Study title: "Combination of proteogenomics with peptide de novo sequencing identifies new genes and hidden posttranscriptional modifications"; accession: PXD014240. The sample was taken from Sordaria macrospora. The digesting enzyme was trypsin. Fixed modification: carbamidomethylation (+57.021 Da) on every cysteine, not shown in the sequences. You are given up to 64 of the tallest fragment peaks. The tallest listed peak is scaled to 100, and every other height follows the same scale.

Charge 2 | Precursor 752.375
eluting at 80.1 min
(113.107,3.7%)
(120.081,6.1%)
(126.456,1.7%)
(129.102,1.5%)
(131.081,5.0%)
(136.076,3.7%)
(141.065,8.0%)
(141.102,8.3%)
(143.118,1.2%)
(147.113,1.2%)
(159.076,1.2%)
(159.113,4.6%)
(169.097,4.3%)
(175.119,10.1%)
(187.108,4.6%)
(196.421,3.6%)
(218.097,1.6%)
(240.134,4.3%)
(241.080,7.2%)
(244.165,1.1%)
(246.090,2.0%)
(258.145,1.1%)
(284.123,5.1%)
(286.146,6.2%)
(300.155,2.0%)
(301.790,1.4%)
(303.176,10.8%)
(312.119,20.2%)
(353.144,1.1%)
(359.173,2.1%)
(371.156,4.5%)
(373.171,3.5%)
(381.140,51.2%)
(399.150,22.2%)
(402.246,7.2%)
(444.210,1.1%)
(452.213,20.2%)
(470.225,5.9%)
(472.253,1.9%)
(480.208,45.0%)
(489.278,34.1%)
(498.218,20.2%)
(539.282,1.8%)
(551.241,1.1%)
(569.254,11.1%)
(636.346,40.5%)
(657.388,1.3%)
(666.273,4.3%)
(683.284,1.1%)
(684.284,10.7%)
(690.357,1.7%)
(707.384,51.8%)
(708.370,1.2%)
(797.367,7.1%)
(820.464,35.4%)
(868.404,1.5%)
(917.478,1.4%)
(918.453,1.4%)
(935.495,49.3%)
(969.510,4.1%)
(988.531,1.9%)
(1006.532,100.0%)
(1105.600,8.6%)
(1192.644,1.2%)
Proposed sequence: [-17.0265]-QEASVADLAFSVQR (99%)
Modified residues: cyclisation to pyroglutamate on the N-terminus | Formula: C65H102N18O23 | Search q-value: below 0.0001 | Organism: Sordaria macrospora
Fragment matches:
m/z 1006.532: y9
m/z 707.384: y6
m/z 381.140: b4-H2O
m/z 935.495: y8
m/z 480.208: b5-H2O
m/z 636.346: y5
m/z 820.464: y7
m/z 489.278: y4
m/z 399.150: b4
m/z 498.218: b5
m/z 312.119: b3
m/z 569.254: b6
m/z 303.176: y2
m/z 684.284: b7
m/z 175.119: y1
m/z 1105.600: y10
m/z 141.065: internal AS-H2O
m/z 402.246: y3
m/z 241.080: b2
m/z 797.367: b8
m/z 120.081: immonium F
m/z 470.225: a5
m/z 284.123: a3
m/z 131.081: internal AS-CO
m/z 187.108: internal SV
m/z 159.113: internal SV-CO
m/z 371.156: a4
m/z 169.097: internal SV-H2O
m/z 666.273: b7-H2O
m/z 240.134: internal ASV-H2O
m/z 373.171: internal SVAD
m/z 300.155: internal ADL
m/z 472.253: y4-NH3
m/z 690.357: y6-NH3
m/z 868.404: b9
m/z 917.478: y8-H2O
m/z 159.076: internal AS
m/z 551.241: b6-H2O
m/z 258.145: internal ASV